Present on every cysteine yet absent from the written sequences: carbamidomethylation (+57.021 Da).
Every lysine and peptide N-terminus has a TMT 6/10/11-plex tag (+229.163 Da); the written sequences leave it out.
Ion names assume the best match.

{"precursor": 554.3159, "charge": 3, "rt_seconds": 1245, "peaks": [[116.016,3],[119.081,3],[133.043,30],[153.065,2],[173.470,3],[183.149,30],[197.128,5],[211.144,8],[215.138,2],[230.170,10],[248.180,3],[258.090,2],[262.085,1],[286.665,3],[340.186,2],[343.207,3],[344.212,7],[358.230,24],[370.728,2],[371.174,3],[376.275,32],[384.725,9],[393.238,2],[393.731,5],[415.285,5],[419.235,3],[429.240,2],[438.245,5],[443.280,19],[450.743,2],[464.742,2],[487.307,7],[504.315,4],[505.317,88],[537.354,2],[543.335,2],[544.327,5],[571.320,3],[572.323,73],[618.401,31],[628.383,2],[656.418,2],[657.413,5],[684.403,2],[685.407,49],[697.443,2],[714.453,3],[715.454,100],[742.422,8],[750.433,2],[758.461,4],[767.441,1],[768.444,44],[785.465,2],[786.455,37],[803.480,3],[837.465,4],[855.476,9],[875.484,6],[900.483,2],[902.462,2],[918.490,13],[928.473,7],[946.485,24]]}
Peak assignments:
y(1) +K: 376.275
y(2) +E: 505.317
y(3) +I: 618.401
y(4) +P: 715.454
y(4) 2+: 358.230
y(5) +C: 875.484
y(5) 2+: 438.245
b(1) +N: 344.212
b(2) +V: 443.280
b(3) +E: 572.323
b(4) +L: 685.407
b(5) +T: 786.455
b(6) +C: 946.485
y(2)-H2O: 487.307
y(4)-H2O: 697.443
y(5)-H2O 2+: 429.240
b(5)-H2O: 768.444
b(6)-H2O: 928.473
a(2): 415.285
a(3): 544.327
a(4): 657.413
a(5): 758.461
a(6): 918.490
int. PI-CO: 183.149
int. LT-H2O: 197.128
int. PI: 211.144
int. LT: 215.138
int. CP: 258.090
int. TC: 262.085
int. PIE: 340.186
int. CPI: 371.174
C(cam) immonium: 133.043
cleaved tag: 230.170
Suggested sequence: NVELTCPIEK (very high, 99%)
Precursor error: -0.8 ppm
Backbone bonds with an ion: 9 of 9
Protein's organism: Chaetomium thermophilum
Precursor neutral mass: 1659.926 Da
Order not shown by the fragments: none

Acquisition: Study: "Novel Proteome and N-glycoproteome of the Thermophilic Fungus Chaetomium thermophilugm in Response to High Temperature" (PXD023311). The sample analysed here came from Thermochaetoides thermophila. The sample: strain: CGMCC 3.17990; material: mycelium; medium: CCM medium; time: 3 days growth; temperature: 30, 50 and 55 °C mixed in one TMT set; fraction: 17. Protein cleavage by trypsin. Instrument: Q Exactive Plus, HCD.